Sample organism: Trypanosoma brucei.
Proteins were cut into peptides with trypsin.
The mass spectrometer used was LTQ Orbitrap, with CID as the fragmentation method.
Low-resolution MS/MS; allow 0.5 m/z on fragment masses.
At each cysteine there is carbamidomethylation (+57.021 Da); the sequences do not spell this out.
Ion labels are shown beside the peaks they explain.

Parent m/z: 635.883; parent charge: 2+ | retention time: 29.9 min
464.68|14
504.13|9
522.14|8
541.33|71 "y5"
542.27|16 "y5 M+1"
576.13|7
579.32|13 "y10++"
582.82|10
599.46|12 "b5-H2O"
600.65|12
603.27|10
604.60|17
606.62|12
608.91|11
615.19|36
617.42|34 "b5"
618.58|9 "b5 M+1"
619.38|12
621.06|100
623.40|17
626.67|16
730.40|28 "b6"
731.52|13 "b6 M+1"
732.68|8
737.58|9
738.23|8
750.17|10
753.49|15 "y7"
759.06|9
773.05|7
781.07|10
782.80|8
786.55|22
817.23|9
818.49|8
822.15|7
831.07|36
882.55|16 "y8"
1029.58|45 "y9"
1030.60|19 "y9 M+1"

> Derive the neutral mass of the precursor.
That works out to 1269.751 Da: (m/z − 1.00728) × 2.

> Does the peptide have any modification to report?
No modifications to list.

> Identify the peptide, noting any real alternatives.
1. IKFEVLPAPTR (prob. 0.99)

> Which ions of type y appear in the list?
y5, y7, y8, y9 and y10.

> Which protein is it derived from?
RNA helicase (Tb05.45E22.770, Q57Z07), residues 418 to 428.

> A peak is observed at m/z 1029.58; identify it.
Peak at m/z 1029.58, assigned y9: the last 9 residues (FEVLPAPTR), charge 1+.

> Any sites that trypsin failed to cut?
The sequence shows 1: after K2.